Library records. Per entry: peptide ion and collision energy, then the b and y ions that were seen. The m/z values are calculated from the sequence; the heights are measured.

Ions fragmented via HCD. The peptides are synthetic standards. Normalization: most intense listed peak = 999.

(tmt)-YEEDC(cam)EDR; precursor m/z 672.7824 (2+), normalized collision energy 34
1) 175.119 | 999 y1
2) 290.146 | 689 y2
3) 393.234 | 180 b1
4) 419.188 | 30 y3
5) 522.276 | 220 b2
6) 579.219 | 969 y4
7) 651.319 | 210 b3
8) 694.246 | 140 y5
9) 766.346 | 929 b4
10) 823.289 | 170 y6
11) 926.376 | 190 b5
12) 952.331 | 170 y7
13) 1055.419 | 320 b6
14) 1170.446 | 599 b7

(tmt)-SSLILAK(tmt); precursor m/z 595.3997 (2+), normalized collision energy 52
1) 317.202 | 450 b1
2) 376.276 | 230 y1
3) 404.234 | 999 b2
4) 447.313 | 230 y2
5) 517.318 | 809 b3
6) 560.397 | 120 y3
7) 630.402 | 270 b4
8) 673.481 | 30 y4
9) 743.486 | 50 b5

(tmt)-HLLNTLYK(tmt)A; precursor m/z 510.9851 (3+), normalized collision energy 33
1) 240.660 | 40 b2++
2) 297.202 | 70 b3++
3) 305.692 | 20 y3++
4) 354.224 | 410 b4++
5) 367.229 | 230 b1
6) 404.748 | 380 b5++
7) 447.313 | 500 y2
8) 461.290 | 10 b6++
9) 480.313 | 330 b2
10) 593.397 | 290 b3
11) 610.376 | 999 y3
12) 707.440 | 160 b4
13) 723.460 | 170 y4
14) 808.488 | 120 b5
15) 824.508 | 70 y5
16) 921.572 | 40 b6
17) 938.551 | 50 y6

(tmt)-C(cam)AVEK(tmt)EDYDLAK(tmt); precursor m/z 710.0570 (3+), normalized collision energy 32
1) 376.276 | 160 y1
2) 390.201 | 120 b1
3) 447.313 | 110 y2
4) 461.238 | 80 b2
5) 523.807 | 60 b5++
6) 560.397 | 370 y3
7) 588.328 | 130 b6++
8) 645.842 | 999 b7++
9) 675.424 | 80 y4
10) 689.349 | 120 b4
11) 720.411 | 120 y8++
12) 727.374 | 80 b8++
13) 784.887 | 629 b9++
14) 834.466 | 80 y10++
15) 838.487 | 370 y5
16) 841.429 | 120 b10++
17) 869.985 | 140 y11++
18) 876.948 | 90 b11++
19) 953.514 | 70 y6
20) 1082.557 | 40 y7
21) 1290.676 | 20 b7
22) 1568.767 | 10 b9

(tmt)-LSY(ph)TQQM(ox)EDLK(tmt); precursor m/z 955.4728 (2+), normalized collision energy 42
1) 343.254 | 719 b1
2) 376.276 | 739 y1
3) 430.286 | 559 b2
4) 489.360 | 999 y2
5) 604.387 | 190 y3
6) 673.316 | 130 b3
7) 733.429 | 130 y4
8) 774.364 | 130 b4
9) 880.465 | 30 y5
10) 902.422 | 200 b5
11) 1030.481 | 120 b6

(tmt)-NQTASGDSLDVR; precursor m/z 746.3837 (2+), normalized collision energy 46
1) 175.119 | 719 y1
2) 274.187 | 999 y2
3) 344.213 | 310 b1
4) 389.214 | 40 y3
5) 472.272 | 210 b2
6) 502.298 | 20 y4
7) 573.319 | 170 b3
8) 589.330 | 240 y5
9) 644.357 | 130 b4
10) 731.389 | 50 b5
11) 761.379 | 20 y7
12) 788.410 | 30 b6
13) 848.411 | 20 y8
14) 903.437 | 140 b7
15) 919.448 | 30 y9
16) 990.469 | 50 b8
17) 1020.496 | 20 y10
18) 1218.580 | 20 b10

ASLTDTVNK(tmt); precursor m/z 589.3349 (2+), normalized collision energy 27
1) 159.076 | 20 b2
2) 272.160 | 30 b3
3) 373.208 | 170 b4
4) 376.276 | 240 y1
5) 403.234 | 20 y5++
6) 453.758 | 100 y6++
7) 488.235 | 80 b5
8) 490.319 | 999 y2
9) 510.300 | 70 y7++
10) 553.816 | 20 y8++
11) 688.351 | 70 b7
12) 690.435 | 300 y4
13) 805.462 | 410 y5
14) 906.509 | 260 y6